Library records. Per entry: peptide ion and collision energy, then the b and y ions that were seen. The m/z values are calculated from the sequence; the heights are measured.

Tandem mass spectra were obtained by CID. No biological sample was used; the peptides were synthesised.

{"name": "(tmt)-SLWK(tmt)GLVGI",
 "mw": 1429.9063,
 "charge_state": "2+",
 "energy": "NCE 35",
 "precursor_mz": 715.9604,
 "productMz": [621.902, 572.368, 650.413, 557.863, 515.826, 487.315, 1001.635, 815.555, 1114.719, 317.202, 430.286, 616.366, 973.624, 1143.729, 1030.645],
 "ab": [999, 809, 310, 280, 180, 150, 110, 90, 60, 50, 50, 50, 20, 20, 10],
 "assignment": ["b7++", "b6++", "b8++", "y8++", "b5++", "b4++", "y7", "y6", "y8", "b1", "b2", "b3", "b4", "b6", "b5"]}

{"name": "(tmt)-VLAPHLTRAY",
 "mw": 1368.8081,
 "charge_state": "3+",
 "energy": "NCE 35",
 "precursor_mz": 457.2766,
 "productMz": [513.360, 623.351, 442.323, 374.239, 510.267, 429.235, 610.413, 409.219, 760.410, 380.709, 430.781, 329.239, 594.874, 182.081, 559.356, 481.305, 857.463, 253.118, 464.754, 521.296, 747.471],
 "ab": [999, 929, 709, 679, 500, 490, 270, 180, 150, 140, 110, 60, 50, 40, 40, 30, 30, 20, 20, 20, 20],
 "assignment": ["b3", "y5", "b2", "b5++", "y4", "y7++", "b4", "y3", "y6", "y6++", "b6++", "b1", "b9++", "y1", "b8++", "b7++", "y7", "y2", "y8++", "y9++", "b5"]}

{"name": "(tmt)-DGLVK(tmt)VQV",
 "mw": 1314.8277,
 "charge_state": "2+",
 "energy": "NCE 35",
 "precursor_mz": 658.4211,
 "productMz": [486.326, 535.852, 599.882, 971.629, 345.197, 702.471, 515.303, 614.371, 801.540, 402.219, 914.624, 1070.697, 457.815],
 "ab": [999, 999, 919, 440, 310, 280, 240, 220, 220, 90, 90, 60, 30],
 "assignment": ["y7++", "b6++", "b7++", "b5", "b1", "y4", "b3", "b4", "y5", "b2", "y6", "b6", "y6++"]}

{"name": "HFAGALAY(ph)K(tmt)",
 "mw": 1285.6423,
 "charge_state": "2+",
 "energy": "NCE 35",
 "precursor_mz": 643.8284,
 "productMz": [1002.522, 690.343, 803.427, 285.135, 931.485, 597.314, 619.305, 484.230, 575.299, 376.276, 668.352, 874.464, 911.381, 356.172, 456.194, 466.246, 402.217, 413.193, 1149.591, 501.765, 242.619, 437.735],
 "ab": [999, 629, 529, 500, 480, 410, 390, 330, 230, 210, 170, 120, 120, 90, 90, 70, 60, 60, 60, 40, 10, 10],
 "assignment": ["y7", "y3", "y4", "b2", "y6", "b6", "y2", "b5", "y8++", "y1", "b7", "y5", "b8", "b3", "b8++", "y6++", "y4++", "b4", "y8", "y7++", "b5++", "y5++"]}

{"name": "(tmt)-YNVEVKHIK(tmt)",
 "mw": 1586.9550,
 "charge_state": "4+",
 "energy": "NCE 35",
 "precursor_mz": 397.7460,
 "productMz": [491.816, 507.276, 427.295, 376.276, 313.713, 541.350, 361.236, 606.345, 377.760, 285.199, 550.309, 489.360, 245.184, 367.208, 626.419, 481.779, 735.387, 328.213, 404.903, 393.234],
 "ab": [999, 539, 390, 370, 260, 260, 210, 200, 180, 170, 130, 100, 90, 80, 80, 40, 40, 30, 30, 20],
 "assignment": ["y6++", "b2", "y5++", "y1", "y3++", "y7++", "y7+++", "b3", "y4++", "y5+++", "b7++", "y2", "y2++", "b7+++", "y3", "b6++", "b4", "y6+++", "b8+++", "b1"]}

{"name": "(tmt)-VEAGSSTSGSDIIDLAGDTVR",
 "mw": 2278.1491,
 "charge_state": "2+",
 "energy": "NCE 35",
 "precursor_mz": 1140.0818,
 "productMz": [731.405, 1548.759, 1072.600, 1207.564, 1904.929, 1433.732, 1821.882, 458.281, 375.235, 1750.845, 1732.880, 1418.712, 529.318, 846.432, 959.516, 1320.648, 861.452, 1331.680, 673.372, 1519.760, 586.340, 1661.843, 1950.925, 547.283, 618.321, 948.484, 1606.792, 760.404, 329.239, 1187.627, 1005.505, 1274.659, 490.262, 1092.537, 847.416, 911.445, 1693.824, 594.317, 666.344],
 "ab": [999, 859, 619, 579, 280, 220, 220, 210, 180, 180, 160, 150, 140, 140, 140, 140, 130, 130, 110, 110, 100, 90, 90, 80, 80, 80, 80, 70, 60, 60, 50, 50, 40, 40, 30, 30, 30, 10, 10],
 "assignment": ["y7", "b14", "y10", "b11", "b18", "b13", "y19", "b2", "y3", "y18", "b16", "y14", "b3", "y8", "y9", "b12", "b7", "y13", "b5", "y15", "b4", "b15", "y20", "y5", "y6", "b8", "y16", "b6", "b1", "y11", "b9", "y12", "y4", "b10", "y17++", "y19++", "y17", "y11++", "y13++"]}

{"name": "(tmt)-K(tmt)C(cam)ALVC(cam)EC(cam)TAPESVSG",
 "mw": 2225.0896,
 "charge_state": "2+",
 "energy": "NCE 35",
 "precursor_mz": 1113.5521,
 "productMz": [826.422, 1651.837, 982.986, 939.470, 1076.036, 1032.520, 790.904, 1030.648, 575.267, 931.580, 1319.722, 1580.800, 1479.752, 818.496, 1190.679, 587.428, 646.304, 747.459, 874.949, 907.383, 1196.456, 1036.425],
 "ab": [999, 719, 480, 400, 360, 350, 330, 320, 290, 150, 140, 140, 70, 60, 60, 50, 40, 20, 20, 20, 20, 10],
 "assignment": ["b10++", "b10", "b13++", "b12++", "b15++", "b14++", "b9++", "b5", "y6", "b4", "b7", "b9", "b8", "b3", "b6", "b1", "y7", "b2", "b11++", "y9", "y11", "y10"]}

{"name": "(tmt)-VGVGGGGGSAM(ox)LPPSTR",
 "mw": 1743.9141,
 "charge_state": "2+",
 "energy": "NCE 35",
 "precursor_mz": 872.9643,
 "productMz": [557.304, 1188.624, 485.328, 1260.600, 1416.690, 329.239, 1075.540],
 "ab": [999, 599, 400, 400, 400, 200, 200],
 "assignment": ["y5", "b12", "b3", "y14", "y16", "b1", "b11"]}

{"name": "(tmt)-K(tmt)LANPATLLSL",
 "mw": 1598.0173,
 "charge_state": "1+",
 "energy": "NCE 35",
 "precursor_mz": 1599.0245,
 "productMz": [1380.898, 885.592, 1267.814, 1467.930, 1154.730, 1053.682, 771.549, 587.428, 700.512, 982.645],
 "ab": [999, 859, 559, 490, 340, 220, 190, 180, 150, 70],
 "assignment": ["b9", "b4", "b8", "b10", "b7", "b6", "b3", "b1", "b2", "b5"]}

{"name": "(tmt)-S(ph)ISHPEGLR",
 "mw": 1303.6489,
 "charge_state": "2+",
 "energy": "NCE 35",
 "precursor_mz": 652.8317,
 "productMz": [571.320, 708.379, 345.224, 734.344, 795.411, 908.495, 960.439, 397.169, 1130.544, 565.776, 597.285, 474.267, 509.234, 398.209, 510.253, 1017.460, 288.203, 831.396],
 "ab": [999, 460, 380, 300, 260, 260, 220, 160, 80, 70, 40, 30, 30, 20, 20, 20, 10, 10],
 "assignment": ["y5", "y6", "y3", "b4", "y7", "y8", "b6", "b1", "b8", "b8++", "b3", "y4", "b7++", "y7++", "b2", "b7", "y2", "b5"]}

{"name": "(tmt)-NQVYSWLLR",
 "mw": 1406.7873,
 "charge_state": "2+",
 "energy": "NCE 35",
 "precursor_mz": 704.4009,
 "productMz": [1233.683, 1120.599, 837.462, 571.340, 472.272, 1007.515, 936.530, 734.403, 821.435, 1064.589, 344.213, 674.398, 587.366, 401.287, 288.203, 468.769, 419.235, 532.798],
 "ab": [999, 929, 849, 809, 789, 759, 679, 649, 629, 619, 589, 559, 180, 100, 70, 50, 40, 10],
 "assignment": ["b8", "b7", "y6", "b3", "b2", "b6", "y7", "b4", "b5", "y8", "b1", "y5", "y4", "y3", "y2", "y7++", "y6++", "y8++"]}